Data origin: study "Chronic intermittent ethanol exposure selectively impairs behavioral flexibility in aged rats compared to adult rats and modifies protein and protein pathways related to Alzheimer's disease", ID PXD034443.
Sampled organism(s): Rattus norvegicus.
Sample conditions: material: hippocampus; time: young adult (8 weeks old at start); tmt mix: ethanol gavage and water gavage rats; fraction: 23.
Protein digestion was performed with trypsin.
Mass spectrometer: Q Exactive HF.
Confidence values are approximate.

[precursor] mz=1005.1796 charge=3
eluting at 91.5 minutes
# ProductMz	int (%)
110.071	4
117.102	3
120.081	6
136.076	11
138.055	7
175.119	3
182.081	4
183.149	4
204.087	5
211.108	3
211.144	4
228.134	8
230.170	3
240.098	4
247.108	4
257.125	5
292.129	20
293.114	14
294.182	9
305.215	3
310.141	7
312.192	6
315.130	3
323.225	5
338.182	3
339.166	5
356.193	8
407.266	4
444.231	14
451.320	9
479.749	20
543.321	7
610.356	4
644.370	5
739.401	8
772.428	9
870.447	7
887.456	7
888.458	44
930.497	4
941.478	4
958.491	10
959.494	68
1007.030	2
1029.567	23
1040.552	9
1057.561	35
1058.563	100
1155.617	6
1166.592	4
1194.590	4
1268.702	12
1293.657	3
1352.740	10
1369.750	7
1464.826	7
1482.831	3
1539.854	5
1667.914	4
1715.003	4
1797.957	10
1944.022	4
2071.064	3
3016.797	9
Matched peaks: {"182.081": "y1", "310.141": "y2", "543.321": "b2", "644.370": "b3", "772.428": "b4", "887.456": "b5", "444.231": "b5++", "958.491": "b6", "479.749": "b6++", "1057.561": "b7", "292.129": "y2-H2O", "293.114": "y2-NH3", "1166.592": "b19-NH3++", "930.497": "a6", "1029.567": "a7", "294.182": "PLT-H2O internal", "312.192": "PLT internal", "315.130": "QDA internal", "356.193": "VQQ internal", "610.356": "PLTLGQ internal", "110.071": "immonium H", "120.081": "immonium F", "136.076": "immonium Y", "305.215": "cleaved tag"}
Possible peptides:
* [TMTpro]-THTQDAVPLTLGQEFSGYVQQVQY 0.90
Precursor error: +0.5 ppm | Share of listed intensity explained: 37% | Cleavages seen: 8 of 23 | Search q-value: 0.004 | Protein: Fumarate hydratase, mitochondrial (Fh, P14408) | Order not shown by the fragments: T1-H2, P8-V22